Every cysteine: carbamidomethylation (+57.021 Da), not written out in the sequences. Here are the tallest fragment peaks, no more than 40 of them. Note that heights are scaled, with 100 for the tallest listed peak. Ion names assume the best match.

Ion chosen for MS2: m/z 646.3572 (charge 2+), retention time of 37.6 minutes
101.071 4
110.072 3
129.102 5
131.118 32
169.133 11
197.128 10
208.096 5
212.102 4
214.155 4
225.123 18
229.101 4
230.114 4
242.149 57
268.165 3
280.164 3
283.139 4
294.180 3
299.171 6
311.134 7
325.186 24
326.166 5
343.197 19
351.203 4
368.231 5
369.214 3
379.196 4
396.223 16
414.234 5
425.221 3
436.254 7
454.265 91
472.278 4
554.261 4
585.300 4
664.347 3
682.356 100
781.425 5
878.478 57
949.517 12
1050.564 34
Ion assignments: 101.07 (imm Q); 129.10 (y1-H2O); 169.13 (int. PV-CO); 197.13 (int. PV); 212.10 (int. QT-H2O); 214.16 (a2); 225.12 (b2-NH3); 229.10 (int. PM); 230.11 (int. QT); 242.15 (b2); 268.17 (int. APV); 294.18 (int. PVP); 325.19 (b3-H2O); 326.17 (b3-NH3); 343.20 (b3); 369.21 (int. TAPV); 396.22 (b4-H2O); 414.23 (b4); 425.22 (int. PVPM); 436.25 (y4-H2O); 454.27 (y4); 585.30 (y5); 664.35 (y6-H2O); 682.36 (y6); 781.43 (y7); 878.48 (y8); 949.52 (y9); 1050.56 (y10)
ID: LQTAPVPMPD(-h2o)LK
Match confidence: 85%
Modifications: dehydration on D10 | Chemical formula: C59H98N14O16S | Precursor error: -0.6 ppm | Share of listed intensity explained: 87% | Cleavages seen: 7 of 11 | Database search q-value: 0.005 | Neutral mass: 1290.700 Da | Order taken from the database: L1-Q2, P9-K12

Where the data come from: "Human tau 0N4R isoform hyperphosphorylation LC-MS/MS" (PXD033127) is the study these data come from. Taxon: Homo sapiens. Conditions of this sample: material: recombinant tau 0N4R protein; genotype: wild type tau; treatment: PKA then SAPK4 phosphorylation. The digestion used trypsin. Instrument = Q Exactive.